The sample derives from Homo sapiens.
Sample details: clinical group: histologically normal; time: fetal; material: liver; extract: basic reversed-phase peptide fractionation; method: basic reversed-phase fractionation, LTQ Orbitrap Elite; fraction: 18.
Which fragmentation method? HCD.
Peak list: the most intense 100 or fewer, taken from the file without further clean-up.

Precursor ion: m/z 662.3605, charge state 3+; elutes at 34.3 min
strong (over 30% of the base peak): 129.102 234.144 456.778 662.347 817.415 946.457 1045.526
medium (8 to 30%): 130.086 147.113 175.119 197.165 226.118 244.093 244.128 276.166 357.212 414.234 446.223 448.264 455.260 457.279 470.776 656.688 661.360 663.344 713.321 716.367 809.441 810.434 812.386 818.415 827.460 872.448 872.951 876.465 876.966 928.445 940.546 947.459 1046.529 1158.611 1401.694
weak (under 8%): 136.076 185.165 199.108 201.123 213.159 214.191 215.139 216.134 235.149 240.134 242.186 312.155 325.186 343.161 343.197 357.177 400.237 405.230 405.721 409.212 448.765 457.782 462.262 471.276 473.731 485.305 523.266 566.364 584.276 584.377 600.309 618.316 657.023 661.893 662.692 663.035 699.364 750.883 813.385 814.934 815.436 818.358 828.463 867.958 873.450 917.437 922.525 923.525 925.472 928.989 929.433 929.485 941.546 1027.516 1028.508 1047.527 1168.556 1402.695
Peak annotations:
- y1-H2O, 129.102
- y8, 946.457
- y9, 1045.526
- y2, 234.144
- y7, 817.415
- y9 isotope, 1046.529
- y8 isotope, 947.459
- b7, 827.460
- y1, 147.113
- b15^2+ isotope, 876.966
- b15^2+, 876.465
- y8-H2O, 928.445
- b3, 357.212
- b8, 940.546
- y7 isotope, 818.415
- y6, 716.367
- y15^2+, 872.448
- y10, 1158.611
- b8^2+, 470.776
- precursor-NH3^3+, 656.688
- b7^2+, 414.234
- int(DK), 244.128
- y12, 1401.694
- int(NE), 244.093
- b7-NH3, 810.434
- y1-NH3, 130.086
- y15^2+ isotope, 872.951
- y4, 446.223
- b8-H2O, 922.525
- b5-H2O, 566.364
- y16^2+, 928.989
- b7 isotope, 828.463
- y14^2+, 814.934
- int(IV-CO), 185.165
- y12 isotope, 1402.695
- y9^2+, 523.266
- int(IV), 213.159
- b7-NH3^2+, 405.721
- int(DKV), 343.197
- b4, 485.305
- y15^2+ 2nd isotope, 873.450
- y14^2+ isotope, 815.436
- b2, 242.186
- b8 isotope, 941.546
- y9-H2O, 1027.516
- b8-NH3^2+, 462.262
- b5, 584.377
- precursor-NH3^3+ isotope, 657.023
- b8-H2O isotope, 923.525
- y8-NH3, 929.433
- y2-H2O, 216.134
- y13^2+, 750.883
- b8^2+ isotope, 471.276
- b15-NH3^2+, 867.958
- int(VNE), 343.161
- y8^2+, 473.731
- y9 2nd isotope, 1047.527
- b7-H2O^2+, 405.230
- int(NEI), 357.177
- y16^2+ isotope, 929.485
- y7^2+, 409.212
- y2 isotope, 235.149
- a2, 214.191
Best match: KIDKVNEIVETNRPDSK
ID confidence: firm
Not ruled out: none
PTMs: none
Monoisotopic mass: 1984.0589 Da
Error: +0.4 ppm
Share of listed intensity explained: 65%
Bond coverage: 13 of 16
Protein: 26S proteasome non-ATPase regulatory subunit 6 (PSMD6, Q15008)
Protein positions: 346-362
Species: Homo sapiens
Order not fixed by the main ion series: N6-E7, N12-R13, P14-D15